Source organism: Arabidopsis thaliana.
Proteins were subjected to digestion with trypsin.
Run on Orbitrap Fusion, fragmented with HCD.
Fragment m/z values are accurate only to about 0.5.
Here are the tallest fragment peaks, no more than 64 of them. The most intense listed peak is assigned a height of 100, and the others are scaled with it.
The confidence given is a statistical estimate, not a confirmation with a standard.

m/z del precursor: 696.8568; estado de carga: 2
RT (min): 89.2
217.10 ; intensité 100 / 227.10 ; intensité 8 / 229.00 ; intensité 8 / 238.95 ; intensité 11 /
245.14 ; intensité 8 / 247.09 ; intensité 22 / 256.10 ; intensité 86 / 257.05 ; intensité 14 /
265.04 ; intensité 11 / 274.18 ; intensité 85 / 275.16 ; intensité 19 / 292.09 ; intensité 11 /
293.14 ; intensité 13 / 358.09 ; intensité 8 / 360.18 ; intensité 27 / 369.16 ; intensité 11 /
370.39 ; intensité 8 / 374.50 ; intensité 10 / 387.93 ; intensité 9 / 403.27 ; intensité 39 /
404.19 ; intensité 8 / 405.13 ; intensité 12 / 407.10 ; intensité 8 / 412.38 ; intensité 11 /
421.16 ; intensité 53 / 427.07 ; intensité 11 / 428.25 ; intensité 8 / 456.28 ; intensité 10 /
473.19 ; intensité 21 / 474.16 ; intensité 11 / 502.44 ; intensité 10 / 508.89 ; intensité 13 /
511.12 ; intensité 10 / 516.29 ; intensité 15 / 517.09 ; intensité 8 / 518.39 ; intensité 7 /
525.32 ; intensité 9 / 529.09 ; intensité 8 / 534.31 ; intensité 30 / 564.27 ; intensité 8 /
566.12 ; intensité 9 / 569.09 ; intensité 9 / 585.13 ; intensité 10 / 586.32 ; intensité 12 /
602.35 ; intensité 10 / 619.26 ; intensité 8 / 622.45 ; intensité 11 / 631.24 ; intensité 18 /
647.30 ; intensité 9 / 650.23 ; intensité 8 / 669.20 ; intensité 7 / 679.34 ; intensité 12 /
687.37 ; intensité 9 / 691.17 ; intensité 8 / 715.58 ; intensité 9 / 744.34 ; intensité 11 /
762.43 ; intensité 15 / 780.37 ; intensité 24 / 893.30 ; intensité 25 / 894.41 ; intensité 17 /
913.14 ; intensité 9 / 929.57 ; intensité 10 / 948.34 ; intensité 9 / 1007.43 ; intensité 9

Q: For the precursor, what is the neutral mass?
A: Neutral mass = 2 × (m/z − 1.00728) = 1391.699 Da.

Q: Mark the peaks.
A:
* 217.10 = y2
* 256.10 = y3-H2O
* 265.04 = a2
* 274.18 = y3
* 293.14 = b2
* 403.27 = b3-H2O
* 421.16 = b3
* 516.29 = b4-H2O
* 534.31 = b4
* 619.26 = a5
* 631.24 = y6
* 647.30 = b5
* 744.34 = b6-H2O
* 762.43 = b6

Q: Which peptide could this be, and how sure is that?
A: EYQIIDMLIGPT, probability 0.99

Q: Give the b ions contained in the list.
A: b2, b3, b4, b5 and b6.